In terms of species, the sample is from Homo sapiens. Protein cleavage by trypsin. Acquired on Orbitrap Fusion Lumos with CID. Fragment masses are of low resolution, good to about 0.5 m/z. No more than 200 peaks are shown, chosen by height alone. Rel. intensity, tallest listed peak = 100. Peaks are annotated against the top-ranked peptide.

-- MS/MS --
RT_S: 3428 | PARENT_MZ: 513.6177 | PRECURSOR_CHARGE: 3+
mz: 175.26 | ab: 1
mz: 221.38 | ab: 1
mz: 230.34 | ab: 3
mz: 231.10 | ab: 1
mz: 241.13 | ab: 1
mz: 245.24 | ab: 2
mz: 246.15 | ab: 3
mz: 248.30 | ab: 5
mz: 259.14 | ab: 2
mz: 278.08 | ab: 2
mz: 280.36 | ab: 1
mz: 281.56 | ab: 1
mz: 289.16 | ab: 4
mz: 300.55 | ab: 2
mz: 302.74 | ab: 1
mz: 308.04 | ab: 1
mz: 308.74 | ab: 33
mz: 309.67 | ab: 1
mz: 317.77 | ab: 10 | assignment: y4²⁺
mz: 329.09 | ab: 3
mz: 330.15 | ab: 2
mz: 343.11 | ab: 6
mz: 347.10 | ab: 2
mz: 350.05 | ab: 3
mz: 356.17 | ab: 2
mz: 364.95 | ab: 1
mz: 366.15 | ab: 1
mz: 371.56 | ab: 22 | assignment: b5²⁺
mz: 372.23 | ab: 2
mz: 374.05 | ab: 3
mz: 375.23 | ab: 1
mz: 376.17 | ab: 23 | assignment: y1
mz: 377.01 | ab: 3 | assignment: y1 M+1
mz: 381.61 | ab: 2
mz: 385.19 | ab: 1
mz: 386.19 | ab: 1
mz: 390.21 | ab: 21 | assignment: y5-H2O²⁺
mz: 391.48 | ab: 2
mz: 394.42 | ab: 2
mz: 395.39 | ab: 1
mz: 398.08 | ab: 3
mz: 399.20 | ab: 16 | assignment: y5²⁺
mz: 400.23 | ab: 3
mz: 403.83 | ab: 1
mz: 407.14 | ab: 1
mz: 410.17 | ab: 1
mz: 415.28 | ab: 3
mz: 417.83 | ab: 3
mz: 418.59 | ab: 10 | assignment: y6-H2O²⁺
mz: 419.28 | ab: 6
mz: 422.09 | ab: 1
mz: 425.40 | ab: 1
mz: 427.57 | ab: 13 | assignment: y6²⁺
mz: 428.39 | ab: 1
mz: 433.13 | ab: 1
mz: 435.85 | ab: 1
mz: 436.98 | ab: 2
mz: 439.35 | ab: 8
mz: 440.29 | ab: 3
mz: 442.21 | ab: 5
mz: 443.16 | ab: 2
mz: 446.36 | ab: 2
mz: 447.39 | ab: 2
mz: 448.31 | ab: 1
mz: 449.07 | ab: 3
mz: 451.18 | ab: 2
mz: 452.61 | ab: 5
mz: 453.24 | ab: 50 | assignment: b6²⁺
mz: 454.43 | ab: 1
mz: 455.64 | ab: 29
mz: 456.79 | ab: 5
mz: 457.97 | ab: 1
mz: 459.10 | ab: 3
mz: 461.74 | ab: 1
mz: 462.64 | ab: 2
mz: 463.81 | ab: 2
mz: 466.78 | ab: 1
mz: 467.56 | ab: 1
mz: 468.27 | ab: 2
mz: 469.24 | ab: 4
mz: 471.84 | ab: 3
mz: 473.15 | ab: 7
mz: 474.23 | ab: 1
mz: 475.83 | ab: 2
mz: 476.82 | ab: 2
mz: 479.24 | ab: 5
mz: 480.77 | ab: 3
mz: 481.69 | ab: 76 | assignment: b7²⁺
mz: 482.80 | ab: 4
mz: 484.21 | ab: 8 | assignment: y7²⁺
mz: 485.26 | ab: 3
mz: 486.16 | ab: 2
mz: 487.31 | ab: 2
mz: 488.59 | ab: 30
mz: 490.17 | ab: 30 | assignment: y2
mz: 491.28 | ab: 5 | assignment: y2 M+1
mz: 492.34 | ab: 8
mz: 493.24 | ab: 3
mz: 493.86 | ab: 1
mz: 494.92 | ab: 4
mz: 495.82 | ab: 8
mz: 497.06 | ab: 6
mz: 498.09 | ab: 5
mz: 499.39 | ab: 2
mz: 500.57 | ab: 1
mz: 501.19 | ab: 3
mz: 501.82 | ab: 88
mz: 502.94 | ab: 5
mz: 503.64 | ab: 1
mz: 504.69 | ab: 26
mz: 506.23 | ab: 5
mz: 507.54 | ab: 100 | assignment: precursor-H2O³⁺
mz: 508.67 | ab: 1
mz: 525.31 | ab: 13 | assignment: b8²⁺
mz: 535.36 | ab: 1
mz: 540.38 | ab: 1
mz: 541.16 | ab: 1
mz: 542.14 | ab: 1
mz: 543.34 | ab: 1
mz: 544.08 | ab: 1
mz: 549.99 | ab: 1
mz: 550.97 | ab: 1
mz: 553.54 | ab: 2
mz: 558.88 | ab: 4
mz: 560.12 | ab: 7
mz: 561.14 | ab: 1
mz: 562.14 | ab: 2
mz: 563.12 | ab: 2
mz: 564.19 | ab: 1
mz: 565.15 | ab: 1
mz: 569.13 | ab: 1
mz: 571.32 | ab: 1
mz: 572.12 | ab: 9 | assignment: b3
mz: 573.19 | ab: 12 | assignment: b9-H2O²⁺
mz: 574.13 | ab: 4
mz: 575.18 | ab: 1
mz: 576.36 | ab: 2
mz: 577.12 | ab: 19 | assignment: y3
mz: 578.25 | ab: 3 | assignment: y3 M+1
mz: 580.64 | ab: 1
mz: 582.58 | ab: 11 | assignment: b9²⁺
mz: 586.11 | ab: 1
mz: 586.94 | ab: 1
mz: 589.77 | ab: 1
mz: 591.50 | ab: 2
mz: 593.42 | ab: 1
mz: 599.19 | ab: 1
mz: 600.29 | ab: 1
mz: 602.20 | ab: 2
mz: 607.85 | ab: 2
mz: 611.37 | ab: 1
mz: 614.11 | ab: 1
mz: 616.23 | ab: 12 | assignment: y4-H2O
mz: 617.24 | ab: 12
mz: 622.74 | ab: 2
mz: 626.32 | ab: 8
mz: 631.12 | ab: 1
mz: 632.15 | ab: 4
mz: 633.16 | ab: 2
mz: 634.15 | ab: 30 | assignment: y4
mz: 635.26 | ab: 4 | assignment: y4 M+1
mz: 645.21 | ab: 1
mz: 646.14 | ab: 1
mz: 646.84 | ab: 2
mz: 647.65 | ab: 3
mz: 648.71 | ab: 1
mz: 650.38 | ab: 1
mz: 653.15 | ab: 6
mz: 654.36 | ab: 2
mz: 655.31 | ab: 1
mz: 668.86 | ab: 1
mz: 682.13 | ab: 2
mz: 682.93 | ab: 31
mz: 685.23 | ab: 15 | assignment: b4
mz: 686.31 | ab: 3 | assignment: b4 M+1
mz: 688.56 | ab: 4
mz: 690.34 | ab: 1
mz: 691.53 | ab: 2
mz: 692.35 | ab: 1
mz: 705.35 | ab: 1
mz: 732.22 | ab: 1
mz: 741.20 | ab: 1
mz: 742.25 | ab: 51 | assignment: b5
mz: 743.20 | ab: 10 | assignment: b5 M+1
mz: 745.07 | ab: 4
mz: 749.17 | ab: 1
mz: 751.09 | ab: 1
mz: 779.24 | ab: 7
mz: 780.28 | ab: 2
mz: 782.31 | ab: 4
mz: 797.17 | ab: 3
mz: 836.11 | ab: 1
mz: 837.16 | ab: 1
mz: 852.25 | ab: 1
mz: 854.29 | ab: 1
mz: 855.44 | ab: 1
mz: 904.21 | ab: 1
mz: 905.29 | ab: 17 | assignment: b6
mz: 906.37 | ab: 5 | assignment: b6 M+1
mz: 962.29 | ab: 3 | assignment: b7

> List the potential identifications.
[TMT6plex]-MPNIGYGSNK[TMT6plex]
ID confidence: 99%

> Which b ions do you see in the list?
b3, b4, b5, b6, b7, b8 and b9.